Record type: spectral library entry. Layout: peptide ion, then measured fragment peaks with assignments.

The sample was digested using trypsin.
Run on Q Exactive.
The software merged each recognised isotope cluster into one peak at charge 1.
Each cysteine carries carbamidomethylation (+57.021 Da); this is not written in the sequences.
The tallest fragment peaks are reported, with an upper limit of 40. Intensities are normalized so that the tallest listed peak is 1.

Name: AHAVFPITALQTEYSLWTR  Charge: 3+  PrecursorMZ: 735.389
819.449(1.000) [b(8)-18]; 526.275(0.904) [b(5)]; 825.421(0.709) [y(6)]; 890.485(0.595) [b(9)-18]; 1055.511(0.558) [y(8)]; 623.325(0.482) [b(6)]
280.139(0.467) [b(3)]; 209.103(0.420) [b(2)]; 136.075(0.408) [Y immonium]; 662.359(0.387) [y(5)]; 379.207(0.339) [b(4)]; 954.461(0.333) [y(7)]
908.494(0.321) [b(9)]; 837.459(0.314) [b(8)]; 462.245(0.310) [y(3)]; 294.180(0.296); 120.081(0.243) [F immonium]; 175.119(0.243) [y(1)]
276.166(0.239) [y(2)]; 1183.563(0.235) [y(9)]; 242.149(0.201) [int LQ]; 183.149(0.191) [int PI-28]; 110.071(0.179) [H immonium]; 575.327(0.171) [y(4)]
159.091(0.153) [W immonium]; 171.149(0.129); 1165.554(0.126); 101.071(0.113) [Q immonium]; 498.280(0.111) [a(5)]; 197.128(0.110)
129.102(0.102); 192.076(0.100); 157.133(0.099); 211.144(0.098) [int PI]; 169.133(0.085); 1017.440(0.083)
1165.564(0.083) [y(9)-18]; 173.091(0.082) [int TA]; 1167.536(0.081); 212.102(0.081)
Certainty: very strong

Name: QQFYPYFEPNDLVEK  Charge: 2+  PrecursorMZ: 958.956
120.081(1.000) [F immonium]; 387.165(0.747) [b(3)-17]; 240.097(0.655) [b(2)-17]; 814.427(0.536) [y(7)]; 257.124(0.485) [b(2)]; 136.075(0.480) [Y immonium]
239.113(0.478) [b(2)-18]; 404.192(0.406) [b(3)]; 386.181(0.357) [b(3)-18]; 1350.655(0.354) [y(11)]; 327.130(0.297) [int PND]; 314.170(0.291)
549.242(0.288) [b(4)-18]; 201.087(0.285); 261.123(0.259) [int YP]; 146.092(0.239); 233.128(0.235) [int YP-28]; 359.171(0.218)
129.066(0.195); 129.102(0.195) [y(1)-18]; 402.270(0.182); 147.113(0.175) [y(1)]; 101.071(0.173) [a(1)]; 128.081(0.148)
283.144(0.146); 440.216(0.143) [int PNDL]; 537.233(0.143) [int PYFE]; 212.103(0.142) [int PN]; 130.086(0.135) [y(1)-17]; 199.180(0.126)
258.147(0.119) [y(2)-18]; 539.278(0.108) [int PNDLV]; 211.119(0.108); 227.175(0.107); 246.181(0.107); 521.251(0.107)
1090.547(0.090) [y(9)]; 1044.562(0.088); 276.157(0.087) [y(2)]; 201.123(0.085)
Certainty: very strong

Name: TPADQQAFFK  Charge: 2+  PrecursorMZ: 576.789
120.080(1.000) [F immonium]; 136.075(0.612); 1051.514(0.341) [y(9)]; 705.349(0.333); 171.112(0.293) [a(2)]; 954.462(0.292) [y(8)]
806.395(0.290); 147.112(0.250) [y(1)]; 143.117(0.245); 129.102(0.243) [y(1)-18]; 325.049(0.222); 235.142(0.213)
883.427(0.179) [y(7)]; 130.086(0.168) [y(1)-17]; 294.180(0.159) [y(2)]; 141.101(0.152) [int PA-28]; 199.106(0.143) [b(2)]; 389.010(0.134)
720.334(0.132); 173.128(0.128); 175.118(0.128); 284.122(0.119) [int PAD]; 169.096(0.111) [int PA]; 110.071(0.107)
441.247(0.099) [y(3)]; 953.464(0.096); 171.148(0.084); 201.122(0.083); 512.280(0.076) [y(4)]; 221.128(0.075)
1040.491(0.072); 101.071(0.069) [Q immonium]; 207.111(0.069); 331.208(0.065); 648.322(0.062); 249.122(0.060)
517.263(0.060); 819.399(0.059); 443.188(0.054) [int ADQQ]; 159.091(0.054)
Certainty: very strong

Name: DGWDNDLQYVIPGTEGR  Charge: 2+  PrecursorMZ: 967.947
616.302(1.000) [y(6)]; 729.385(0.221) [y(7)]; 159.091(0.181) [W immonium]; 991.515(0.136) [y(9)]; 828.455(0.134) [y(8)]; 232.139(0.079) [y(2)]
1119.577(0.075) [y(10)]; 519.250(0.043) [y(5)]; 686.200(0.037) [b(6)-17]; 120.081(0.032); 474.160(0.030) [b(4)]; 359.133(0.028) [b(3)]
175.118(0.027) [y(1)]; 345.104(0.027) [int DND]; 136.075(0.026) [Y immonium]; 799.284(0.024) [b(7)-17]; 1102.545(0.023) [y(10)-17]; 1232.633(0.022)
599.278(0.021) [y(6)-17]; 598.291(0.020) [y(6)-18]; 703.227(0.019) [b(6)]; 302.112(0.019) [int WD]; 187.086(0.019); 110.071(0.018)
230.076(0.017) [int DN]; 244.108(0.016) [int GW]; 816.300(0.015); 132.080(0.015); 130.065(0.015); 357.176(0.015) [int DLQ]
385.171(0.014) [int PGTE]; 361.183(0.014) [y(3)]; 158.092(0.013) [y(1)-17]; 185.055(0.013); 556.269(0.013); 130.086(0.013)
115.087(0.013); 458.186(0.013) [int DNDL]; 129.102(0.013); 685.219(0.013) [b(6)-18]
Certainty: very strong

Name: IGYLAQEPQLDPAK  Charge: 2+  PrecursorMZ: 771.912
136.075(1.000) [Y immonium]; 334.174(0.473) [b(3)]; 315.201(0.441) [y(3)]; 768.420(0.429) [y(7)]; 454.227(0.264) [int PQLD]; 1096.557(0.201) [y(10)]
405.211(0.113) [int GYLA]; 171.112(0.112) [b(2)]; 147.112(0.110) [y(1)]; 226.117(0.106) [int PQ]; 430.227(0.102) [y(4)]; 249.159(0.092) [int YL-28]
221.090(0.089) [int GY]; 897.458(0.087) [y(8)]; 755.398(0.086); 289.153(0.085); 419.263(0.079); 129.102(0.068) [y(1)-18]
1008.495(0.067) [y(9)-17]; 143.117(0.062) [a(2)]; 218.149(0.059) [y(2)]; 200.102(0.051) [int AQ]; 337.148(0.051); 130.086(0.050) [y(1)-17]
1900.887(0.050); 277.153(0.047) [int YL]; 193.096(0.047) [int GY-28]; 258.107(0.045) [int QE]; 1025.521(0.045) [y(9)]; 377.215(0.042)
120.081(0.041); 360.192(0.040); 101.071(0.039) [Q immonium]; 543.309(0.037) [y(5)]; 879.456(0.036) [y(8)-18]; 1209.646(0.034) [y(11)]
185.127(0.031) [int LA]; 110.071(0.031); 313.186(0.030) [int LAQ]; 399.221(0.030)
Certainty: very strong